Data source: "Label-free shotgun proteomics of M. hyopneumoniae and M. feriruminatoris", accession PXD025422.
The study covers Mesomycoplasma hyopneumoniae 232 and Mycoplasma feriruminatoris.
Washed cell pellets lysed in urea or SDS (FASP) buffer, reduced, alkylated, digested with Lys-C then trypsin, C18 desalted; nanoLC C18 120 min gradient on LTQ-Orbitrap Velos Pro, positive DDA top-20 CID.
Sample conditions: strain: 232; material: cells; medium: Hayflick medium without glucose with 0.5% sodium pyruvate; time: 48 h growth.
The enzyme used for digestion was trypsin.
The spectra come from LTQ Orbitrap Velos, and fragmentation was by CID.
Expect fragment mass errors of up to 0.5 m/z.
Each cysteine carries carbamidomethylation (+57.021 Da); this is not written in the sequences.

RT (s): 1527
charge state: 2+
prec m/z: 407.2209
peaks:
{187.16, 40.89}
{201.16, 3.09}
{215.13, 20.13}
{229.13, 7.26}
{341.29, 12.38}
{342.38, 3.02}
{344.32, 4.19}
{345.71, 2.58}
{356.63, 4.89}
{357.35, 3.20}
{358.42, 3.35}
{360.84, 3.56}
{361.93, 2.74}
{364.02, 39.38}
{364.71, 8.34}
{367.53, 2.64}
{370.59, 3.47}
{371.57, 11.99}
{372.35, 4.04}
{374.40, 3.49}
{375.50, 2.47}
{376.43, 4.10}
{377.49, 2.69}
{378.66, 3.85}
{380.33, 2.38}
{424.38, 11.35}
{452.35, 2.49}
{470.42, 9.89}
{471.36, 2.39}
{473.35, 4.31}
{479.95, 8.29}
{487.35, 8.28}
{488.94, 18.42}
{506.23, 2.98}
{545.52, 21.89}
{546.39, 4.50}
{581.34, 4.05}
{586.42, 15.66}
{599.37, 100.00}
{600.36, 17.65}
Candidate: TLEEPPK, probability 0.98
Formula: C36H60N8O13
Precursor error: -0.9 ppm
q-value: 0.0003
Protein: DNA polymerase III subunit gamma/tau (dnaX, Q601S8)
Location: 148-154
Taxon: Mesomycoplasma hyopneumoniae
Observed mass: 812.427 Da
Order not fixed by the main ion series: T1-L2, P5-K7
Fragment matches: {"a2": 187.16, "b2": 215.13, "y3": 341.29, "b3": 344.32, "y4-H2O": 452.35, "y4": 470.42, "y4 M+1": 471.36, "b4": 473.35, "y5-H2O": 581.34, "y5": 599.37, "y5 M+1": 600.36}